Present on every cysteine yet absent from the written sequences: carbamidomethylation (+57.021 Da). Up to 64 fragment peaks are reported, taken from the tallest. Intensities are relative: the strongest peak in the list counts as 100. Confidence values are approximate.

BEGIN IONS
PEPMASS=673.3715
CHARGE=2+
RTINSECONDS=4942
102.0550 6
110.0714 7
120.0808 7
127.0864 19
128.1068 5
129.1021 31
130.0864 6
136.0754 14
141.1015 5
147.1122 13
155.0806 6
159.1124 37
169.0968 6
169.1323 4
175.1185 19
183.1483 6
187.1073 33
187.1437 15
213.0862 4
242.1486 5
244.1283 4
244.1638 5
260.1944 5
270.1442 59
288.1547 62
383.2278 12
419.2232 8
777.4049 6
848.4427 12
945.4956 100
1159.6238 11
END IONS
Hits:
1) SVTLPASSALSANK, probability 99%
Modifications: none
Formula: C57H100N16O21
Monoisotopic mass: 1344.7249 Da
Precursor mass error: +2.6 ppm
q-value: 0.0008
Protein: Metabotropic glycine receptor (Gpr158, Q8C419)
Residues: 1181-1194
Stretches of unproven order: S1-V2, S7-L10, S11-N13
Ion assignments:
y1-18	129.1021
y1-17	130.0864
y1	147.1122
a2	159.1124
b2-18	169.0968
b2	187.1073
y2-17	244.1283
b3-18	270.1442
b3	288.1547
b4-18	383.2278
y4	419.2232
y8	777.4049
y9	848.4427
y10	945.4956
y12	1159.6238

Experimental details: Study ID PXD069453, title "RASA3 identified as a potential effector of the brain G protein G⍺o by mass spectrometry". Sample from Mus musculus. Sample conditions: material: whole brain lysate immunoprecipitate; treatment: anti-Gαo IP, GTPγS; dose: 100 µM nucleotide; extract: gel plug in-gel tryptic digest. Peptides were produced with trypsin as the protease. The measurements were made on Q Exactive Plus.